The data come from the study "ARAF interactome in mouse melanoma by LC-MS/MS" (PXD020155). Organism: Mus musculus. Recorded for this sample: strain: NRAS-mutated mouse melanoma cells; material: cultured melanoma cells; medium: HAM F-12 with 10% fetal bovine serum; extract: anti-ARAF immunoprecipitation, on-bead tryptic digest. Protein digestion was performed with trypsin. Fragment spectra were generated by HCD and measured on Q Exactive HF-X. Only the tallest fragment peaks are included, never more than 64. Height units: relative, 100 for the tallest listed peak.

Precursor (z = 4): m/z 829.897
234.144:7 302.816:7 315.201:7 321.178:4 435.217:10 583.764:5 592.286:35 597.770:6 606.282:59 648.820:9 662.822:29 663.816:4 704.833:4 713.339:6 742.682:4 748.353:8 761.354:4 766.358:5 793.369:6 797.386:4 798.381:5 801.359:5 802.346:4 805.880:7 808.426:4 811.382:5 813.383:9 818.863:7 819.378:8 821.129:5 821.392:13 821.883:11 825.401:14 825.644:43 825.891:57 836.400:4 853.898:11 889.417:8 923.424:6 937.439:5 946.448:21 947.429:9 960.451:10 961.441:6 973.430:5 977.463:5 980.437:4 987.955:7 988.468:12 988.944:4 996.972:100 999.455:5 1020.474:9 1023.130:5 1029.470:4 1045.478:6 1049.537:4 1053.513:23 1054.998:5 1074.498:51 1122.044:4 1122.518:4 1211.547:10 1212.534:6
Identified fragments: 234.144: y2+; 321.178: y3+; 435.217: y5+; 597.770: b10-NH3++; 606.282: b10++; 662.822: b11++; 704.833: b12-NH3++; 713.339: b12++; 748.353: y22+++; 761.354: b13-H2O++; 766.358: b19+++; 797.386: b14-NH3++; 805.880: b14++; 813.383: b7+; 819.378: y10-NH3+; 825.401: p-H2O++++; 825.644: p-NH3++++; 825.891: p-NH3++++ isotope; 836.400: y10+; 853.898: y17++; 889.417: y18++; 923.424: y11+; 937.439: y19-H2O++; 946.448: y19++; 960.451: b8+; 961.441: b26+++; 987.955: y20-H2O++; 988.468: y20-NH3++; 996.972: y20++; 999.455: b28+++; 1020.474: y12+; 1053.513: y21++; 1074.498: b9+; 1122.044: y22++; 1211.547: b10+
Possible peptides:
  SSGRVYYFNHITNASQWERPSGGSTVGGSSK [90%]
Modified residues: none
Chemical formula: C143H214N44O48
Taxon: Mus musculus
Precursor neutral mass: 3315.559 Da
Stretches of unproven order: S1-Y7, S15-R19, G22-V26, S30-K31